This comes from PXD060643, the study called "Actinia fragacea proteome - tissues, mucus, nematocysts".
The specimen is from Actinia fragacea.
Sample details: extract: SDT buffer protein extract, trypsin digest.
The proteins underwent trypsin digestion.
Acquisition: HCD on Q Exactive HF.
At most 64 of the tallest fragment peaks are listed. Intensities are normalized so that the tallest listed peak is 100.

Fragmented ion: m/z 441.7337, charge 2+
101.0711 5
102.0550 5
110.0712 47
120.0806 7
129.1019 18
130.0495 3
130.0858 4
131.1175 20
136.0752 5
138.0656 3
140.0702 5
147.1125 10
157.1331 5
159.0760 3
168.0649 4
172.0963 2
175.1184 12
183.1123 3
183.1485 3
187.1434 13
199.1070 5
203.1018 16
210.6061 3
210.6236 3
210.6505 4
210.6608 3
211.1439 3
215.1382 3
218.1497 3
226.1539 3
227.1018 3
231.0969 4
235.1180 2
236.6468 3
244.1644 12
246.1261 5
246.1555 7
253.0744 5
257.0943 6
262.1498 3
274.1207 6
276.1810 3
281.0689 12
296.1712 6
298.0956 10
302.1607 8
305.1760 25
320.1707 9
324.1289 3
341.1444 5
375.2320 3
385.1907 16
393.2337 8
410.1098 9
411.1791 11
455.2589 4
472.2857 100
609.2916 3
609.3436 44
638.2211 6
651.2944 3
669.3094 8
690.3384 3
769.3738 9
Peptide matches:
- LC[Carbamidomethyl]HPISR (toss-up)
- LC[Carbamidomethyl]HPLSR (toss-up)
Observed mass: 881.453 Da
Assigned peaks (first sequence): {"immonium H": 110.0712, "y1": 175.1184, "int. PI-28": 183.1485, "int. PI": 211.1439, "int. HP": 235.1180, "y4^2": 236.6468, "a2": 246.1261, "y2": 262.1498, "b2": 274.1207, "y5-18^2": 296.1712, "int. C[Carbamidomethyl]H": 298.0956, "y5^2": 305.1760, "y3": 375.2320, "y6^2": 385.1907, "b3": 411.1791, "y4-17": 455.2589, "y4": 472.2857, "y5": 609.3436, "b6-18": 690.3384, "y6": 769.3738}